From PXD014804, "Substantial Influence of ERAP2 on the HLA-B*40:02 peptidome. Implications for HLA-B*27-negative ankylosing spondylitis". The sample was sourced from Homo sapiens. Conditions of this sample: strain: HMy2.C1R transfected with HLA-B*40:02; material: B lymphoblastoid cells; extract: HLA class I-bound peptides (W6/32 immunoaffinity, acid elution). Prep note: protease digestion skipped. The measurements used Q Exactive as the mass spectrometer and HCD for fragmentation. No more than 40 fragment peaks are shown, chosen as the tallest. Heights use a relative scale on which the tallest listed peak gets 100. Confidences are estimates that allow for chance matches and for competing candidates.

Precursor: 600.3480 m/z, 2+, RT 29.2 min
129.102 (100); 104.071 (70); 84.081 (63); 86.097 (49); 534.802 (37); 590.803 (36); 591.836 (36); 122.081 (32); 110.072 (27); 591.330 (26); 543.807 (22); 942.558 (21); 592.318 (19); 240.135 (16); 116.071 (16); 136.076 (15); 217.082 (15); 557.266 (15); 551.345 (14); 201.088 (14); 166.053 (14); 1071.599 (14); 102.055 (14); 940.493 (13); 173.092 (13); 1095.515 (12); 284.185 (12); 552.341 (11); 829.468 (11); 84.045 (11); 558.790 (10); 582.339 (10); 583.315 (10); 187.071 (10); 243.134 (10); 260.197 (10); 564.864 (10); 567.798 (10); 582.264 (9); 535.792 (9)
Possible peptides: {"KELHRFEKL": "99%"}
Modified residues: none; Elemental formula: C55H90N16O14; Calculated mass: 1198.6822 Da; Precursor error: -0.7 ppm; Intensity explained: 37%; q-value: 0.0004; Protein match: Formin-like protein 3 (FMNL3, Q8IVF7); Position in protein: 298-306; Residues whose order the peaks leave open: H4-E7
Assignments: immonium K-NH3 = 84.081, immonium L/I = 86.097, b8++ = 534.802, prec-NH3++ = 591.836, immonium H = 110.072, y7 = 942.558, b2-H2O = 240.135, y8 = 1071.599, immonium E = 102.055, b7 = 940.493, y6 = 829.468, immonium E-H2O = 84.045, y2 = 260.197